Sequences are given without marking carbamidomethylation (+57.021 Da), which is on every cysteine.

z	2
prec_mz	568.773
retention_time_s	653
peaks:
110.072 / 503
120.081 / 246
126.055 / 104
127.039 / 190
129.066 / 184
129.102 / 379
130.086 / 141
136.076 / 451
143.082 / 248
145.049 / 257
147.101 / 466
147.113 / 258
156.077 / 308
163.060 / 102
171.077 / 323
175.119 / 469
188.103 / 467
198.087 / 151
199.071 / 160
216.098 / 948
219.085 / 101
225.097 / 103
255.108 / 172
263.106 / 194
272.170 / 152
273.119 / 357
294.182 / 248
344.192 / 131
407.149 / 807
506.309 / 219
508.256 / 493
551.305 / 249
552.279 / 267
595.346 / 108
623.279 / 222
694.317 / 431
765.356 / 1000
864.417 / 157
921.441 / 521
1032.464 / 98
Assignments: y1+ at 175.119, y4+ at 508.256, y5+ at 623.279, y6+ at 694.317, y7+ at 765.356, y8+ at 864.417, y9+ at 921.441, b2+ at 216.098, b3+ at 273.119, b2-H2O+ at 198.087, b2-NH3+ at 199.071, b3-H2O+ at 255.108, a2+ at 188.103, internal AA at 143.082
Putative IDs:
1. NTGVAADTMTR (secure)
Calculated mass: 1135.5292 Da; Intensity explained: 47%; Bonds covered: 7 of 10; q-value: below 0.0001; Organism: Chlamydomonas reinhardtii; Observed mass: 1135.531 Da

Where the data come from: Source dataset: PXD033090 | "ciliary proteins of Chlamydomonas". Origin (species): Chlamydomonas reinhardtii. Sample details: strain: 21gr (CC-1690, mt+); genotype: wild type; material: cilia. The digest was prepared with trypsin. Data were collected with HCD fragmentation on Q Exactive HF.